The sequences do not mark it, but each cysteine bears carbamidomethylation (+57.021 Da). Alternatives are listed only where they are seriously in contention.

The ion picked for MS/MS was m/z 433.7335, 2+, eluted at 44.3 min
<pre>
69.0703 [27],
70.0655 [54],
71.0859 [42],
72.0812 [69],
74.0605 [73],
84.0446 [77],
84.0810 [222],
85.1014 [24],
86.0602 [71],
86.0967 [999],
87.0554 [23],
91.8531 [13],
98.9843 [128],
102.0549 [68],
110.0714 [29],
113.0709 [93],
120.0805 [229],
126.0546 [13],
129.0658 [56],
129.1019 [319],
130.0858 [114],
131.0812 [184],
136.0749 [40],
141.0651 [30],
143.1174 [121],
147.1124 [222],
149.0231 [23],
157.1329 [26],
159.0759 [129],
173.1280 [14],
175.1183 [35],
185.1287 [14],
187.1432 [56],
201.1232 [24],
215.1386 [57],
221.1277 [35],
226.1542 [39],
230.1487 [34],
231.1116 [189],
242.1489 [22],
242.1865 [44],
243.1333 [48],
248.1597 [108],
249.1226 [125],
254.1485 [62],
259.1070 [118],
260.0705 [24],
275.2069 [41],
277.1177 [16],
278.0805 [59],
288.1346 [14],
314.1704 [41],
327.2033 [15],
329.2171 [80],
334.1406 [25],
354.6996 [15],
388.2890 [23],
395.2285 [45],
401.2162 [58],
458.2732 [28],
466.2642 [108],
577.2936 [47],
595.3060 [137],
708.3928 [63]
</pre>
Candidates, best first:
1. GTIEAFTK	likely
2. GTLEAFTK	long shot
Measured neutral mass: 865.452 Da
Peak labels (top candidate): 74.0605 = imm(T), 84.0446 = imm(E-H2O), 84.0810 = imm(K-NH3), 86.0967 = imm(L/I), 102.0549 = imm(E), 120.0805 = imm(F), 129.1019 = y1-H2O, 130.0858 = y1-NH3, 131.0812 = a2, 141.0651 = b2-H2O, 147.1124 = y1, 159.0759 = b2, 187.1432 = int. TI-CO, 215.1386 = int. TI, 221.1277 = int. FT-CO, 230.1487 = y2-H2O, 231.1116 = int. FT-H2O, 243.1333 = int. IE, 248.1597 = y2, 249.1226 = int. FT, 254.1485 = b3-H2O, 314.1704 = int. IEA, 354.6996 = y6(2+), 395.2285 = y3, 466.2642 = y4, 577.2936 = y5-H2O, 595.3060 = y5, 708.3928 = y6

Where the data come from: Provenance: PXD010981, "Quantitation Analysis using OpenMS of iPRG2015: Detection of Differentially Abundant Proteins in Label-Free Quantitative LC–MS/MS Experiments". Origin (species): Saccharomyces cerevisiae. Conditions of this sample: strain: S288c (ATCC 204508); material: tryptic digest of whole cells with spiked-in protein digests; spike-in mixture: sample 1. Peptides were produced with trypsin as the protease. Mass spectrometer Q Exactive, fragmentation HCD.